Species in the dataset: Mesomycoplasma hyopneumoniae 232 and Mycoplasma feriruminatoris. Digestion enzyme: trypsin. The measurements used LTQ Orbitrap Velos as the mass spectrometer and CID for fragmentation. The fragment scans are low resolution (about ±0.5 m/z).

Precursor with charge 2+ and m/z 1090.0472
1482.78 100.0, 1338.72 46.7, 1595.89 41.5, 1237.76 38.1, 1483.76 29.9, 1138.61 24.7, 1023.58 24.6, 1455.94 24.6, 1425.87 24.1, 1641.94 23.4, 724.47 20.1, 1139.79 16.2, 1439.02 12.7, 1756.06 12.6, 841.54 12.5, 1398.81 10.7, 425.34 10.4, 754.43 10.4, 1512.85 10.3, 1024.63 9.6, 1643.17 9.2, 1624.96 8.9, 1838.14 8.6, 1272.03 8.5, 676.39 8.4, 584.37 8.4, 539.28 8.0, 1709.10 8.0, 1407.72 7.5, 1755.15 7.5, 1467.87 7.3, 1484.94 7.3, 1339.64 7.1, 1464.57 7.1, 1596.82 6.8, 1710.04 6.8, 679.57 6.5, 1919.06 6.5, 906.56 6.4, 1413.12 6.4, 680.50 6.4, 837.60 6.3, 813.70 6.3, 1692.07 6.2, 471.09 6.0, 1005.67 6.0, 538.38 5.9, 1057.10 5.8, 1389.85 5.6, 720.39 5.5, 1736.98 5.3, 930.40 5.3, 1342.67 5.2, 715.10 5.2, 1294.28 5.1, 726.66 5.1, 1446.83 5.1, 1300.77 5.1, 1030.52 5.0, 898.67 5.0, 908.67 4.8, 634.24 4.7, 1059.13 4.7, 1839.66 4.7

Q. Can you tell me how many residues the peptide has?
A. 20 residues.

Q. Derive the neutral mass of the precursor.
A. It comes to 2178.080 Da, via (m/z − 1.00728) × 2.

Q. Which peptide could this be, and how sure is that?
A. NNLEIIGSTVDDALGEIYDK
Posterior probability: 99%

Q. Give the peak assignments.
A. 425.34 -> y3+; 538.38 -> y4+; 724.47 -> y6+; 837.60 -> y7+; 908.67 -> y8+; 1023.58 -> y9+; 1138.61 -> y10+; 1237.76 -> y11+; 1338.72 -> y12+; 1425.87 -> y13+; 1482.78 -> y14+; 1595.89 -> y15+; 1709.10 -> y16+; 1838.14 -> y17+; 584.37 -> b5+; 754.43 -> b7+; 841.54 -> b8+; 1342.67 -> b13+; 1455.94 -> b14+; 1512.85 -> b15+; 1641.94 -> b16+; 1755.15 -> b17+; 1005.67 -> y9-H2O+; 1407.72 -> y13-H2O+; 1692.07 -> y16-NH3+; 679.57 -> b6-H2O+; 1624.96 -> b16-NH3+; 1736.98 -> b17-H2O+; 726.66 -> a7+; 813.70 -> a8+; 1139.79 -> y10+ M+1; 1339.64 -> y12+ M+1; 1483.76 -> y14+ M+1; 1596.82 -> y15+ M+1; 1710.04 -> y16+ M+1